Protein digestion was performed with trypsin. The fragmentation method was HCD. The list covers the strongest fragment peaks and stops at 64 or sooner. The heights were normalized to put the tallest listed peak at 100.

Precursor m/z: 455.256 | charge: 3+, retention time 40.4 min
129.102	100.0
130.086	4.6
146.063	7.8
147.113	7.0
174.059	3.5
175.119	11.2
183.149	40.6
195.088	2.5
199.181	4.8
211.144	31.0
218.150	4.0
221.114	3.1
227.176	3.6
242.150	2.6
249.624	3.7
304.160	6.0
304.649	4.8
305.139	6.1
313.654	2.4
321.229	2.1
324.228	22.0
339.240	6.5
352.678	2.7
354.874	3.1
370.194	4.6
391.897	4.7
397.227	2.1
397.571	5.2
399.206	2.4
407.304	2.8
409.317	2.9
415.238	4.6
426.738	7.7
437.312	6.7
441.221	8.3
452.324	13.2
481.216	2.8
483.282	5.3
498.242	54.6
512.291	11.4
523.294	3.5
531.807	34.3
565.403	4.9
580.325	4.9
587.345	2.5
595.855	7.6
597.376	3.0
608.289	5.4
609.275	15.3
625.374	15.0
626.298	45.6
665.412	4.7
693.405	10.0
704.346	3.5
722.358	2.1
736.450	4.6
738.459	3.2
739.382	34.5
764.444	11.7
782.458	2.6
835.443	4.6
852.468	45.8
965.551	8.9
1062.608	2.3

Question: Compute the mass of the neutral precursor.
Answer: From (m/z − 1.00728) × 3 we get 1362.746 Da.

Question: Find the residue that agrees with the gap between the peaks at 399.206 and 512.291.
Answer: The observed gap, 113.085, agrees with the residue mass of leucine or isoleucine (L/I), 113.084.

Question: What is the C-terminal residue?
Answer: R, that is, arginine.

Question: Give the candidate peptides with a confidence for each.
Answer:
- (ac)-MKPILLQGHER (0.99)

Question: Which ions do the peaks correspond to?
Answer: 146.063 a1 | 174.059 b1 | 175.119 y1 | 183.149 int(PI-CO) | 195.088 int(GH) | 199.181 int(IL-CO) | 211.144 int(PI) | 221.114 y3++ | 227.176 int(IL) | 242.150 int(LQ) | 249.624 y4++ | 304.160 y2 | 304.649 y5-H2O++ | 305.139 y5-NH3++ | 313.654 y5++ | 324.228 int(PIL) | 339.240 int(KPI) | 354.874 y9+++ | 370.194 y6++ | 397.571 y10+++ | 399.206 b3 | 426.738 y7++ | 437.312 int(PILL) | 441.221 y3 | 452.324 int(KPIL) | 481.216 y4-NH3 | 483.282 y8++ | 498.242 y4 | 512.291 b4 | 523.294 y9-NH3++ | 531.807 y9++ | 587.345 y10-NH3++ | 595.855 y10++ | 597.376 a5 | 608.289 y5-H2O | 609.275 y5-NH3 | 625.374 b5 | 626.298 y5 | 722.358 y6-NH3 | 738.459 b6 | 739.382 y6 | 835.443 y7-NH3 | 852.468 y7 | 965.551 y8 | 1062.608 y9